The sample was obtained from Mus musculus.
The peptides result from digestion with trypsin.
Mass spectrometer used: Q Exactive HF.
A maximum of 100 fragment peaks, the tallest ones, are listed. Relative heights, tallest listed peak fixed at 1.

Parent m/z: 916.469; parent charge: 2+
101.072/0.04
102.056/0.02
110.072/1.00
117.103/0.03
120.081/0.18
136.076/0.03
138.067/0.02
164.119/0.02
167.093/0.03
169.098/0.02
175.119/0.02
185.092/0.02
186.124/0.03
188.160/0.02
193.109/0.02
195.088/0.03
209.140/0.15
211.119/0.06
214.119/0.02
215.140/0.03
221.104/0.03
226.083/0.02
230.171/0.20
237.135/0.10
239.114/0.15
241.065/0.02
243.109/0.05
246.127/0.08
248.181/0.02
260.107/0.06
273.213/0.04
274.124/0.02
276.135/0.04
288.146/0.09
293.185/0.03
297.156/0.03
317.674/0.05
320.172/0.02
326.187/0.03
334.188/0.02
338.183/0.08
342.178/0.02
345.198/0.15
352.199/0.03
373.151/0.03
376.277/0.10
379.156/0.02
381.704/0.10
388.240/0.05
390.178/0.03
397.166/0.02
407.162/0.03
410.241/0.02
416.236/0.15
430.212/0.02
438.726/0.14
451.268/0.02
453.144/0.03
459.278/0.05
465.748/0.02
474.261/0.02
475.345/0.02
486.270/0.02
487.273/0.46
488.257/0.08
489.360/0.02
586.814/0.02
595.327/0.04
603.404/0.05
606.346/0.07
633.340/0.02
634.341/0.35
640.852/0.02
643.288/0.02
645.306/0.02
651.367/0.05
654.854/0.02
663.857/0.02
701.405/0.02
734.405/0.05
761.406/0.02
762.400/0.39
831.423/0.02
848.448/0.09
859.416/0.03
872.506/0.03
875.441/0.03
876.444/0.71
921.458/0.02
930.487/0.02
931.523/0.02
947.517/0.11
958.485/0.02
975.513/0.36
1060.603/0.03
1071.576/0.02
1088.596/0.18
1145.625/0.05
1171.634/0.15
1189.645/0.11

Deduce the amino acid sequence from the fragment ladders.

The precursor appears at m/z 916.469 with charge 2+; its neutral mass is 1830.923 Da.

b series, read from the N-terminus, beginning at a proton (1.007):
b1 345.198: +344.191 = D with the terminal +229.16
b2 416.236: +71.038 = A
b3 487.273: +71.037 = A
b4 634.341: +147.068 = F
b5 762.400: +128.059 = Q
b6 876.444: +114.044 = N
b7 975.513: +99.069 = V
b8 1088.596: +113.083 = L/I
b9 1189.645: +101.049 = T
Interval from the last b ion to the full peptide (MH+ less H2O): 624.28 = a gap that this step does not resolve

Result: [TMT6plex]-DAAFQNVLT[624.28], incomplete where a mass is shown. Leu and Ile weigh the same, so both are written L.

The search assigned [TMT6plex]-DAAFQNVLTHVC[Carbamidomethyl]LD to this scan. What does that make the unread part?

624.28 = HVC[Carbamidomethyl]LD (calculated 624.269)
Whole peptide: calculated 1830.914 Da, measured 1830.923.

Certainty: firm
Interpreted peaks: {"immonium H": 110.07, "b6": 876.44, "b3": 487.27, "b5": 762.40, "b7": 975.51, "b4": 634.34, "cleaved tag": 230.17, "b8": 1088.60, "immonium F": 120.08, "internal-HV-CO": 209.14, "b9-H2O": 1171.63, "b2": 416.24, "b1": 345.20, "internal-TH": 239.11, "a7": 947.52, "b9": 1189.65, "internal-HV": 237.14, "a6": 848.45, "internal-THV": 338.18, "internal-C[Carbamidomethyl]L-CO": 246.13, "a4": 606.35, "internal-TH-CO": 211.12, "internal-VC[Carbamidomethyl]": 260.11, "a2": 388.24, "a3": 459.28, "a5": 734.41, "internal-QN": 243.11, "immonium Q": 101.07, "internal-FQ": 276.14, "internal-LTH": 352.20, "internal-NV-CO": 186.12, "b6-NH3": 859.42, "internal-LT": 215.14, "internal-FQN": 390.18, "internal-TH-H2O": 221.10, "a8": 1060.60, "y3": 407.16, "internal-C[Carbamidomethyl]L": 274.12, "internal-LTH-H2O": 334.19, "b8-NH3": 1071.58, "b10(2+)": 663.86, "b7-NH3": 958.49, "internal-QNV": 342.18, "b10-H2O(2+)": 654.85, "internal-HVC[Carbamidomethyl]": 397.17, "internal-NV": 214.12, "y5": 643.29, "internal-VLTH": 451.27, "internal-THV-H2O": 320.17}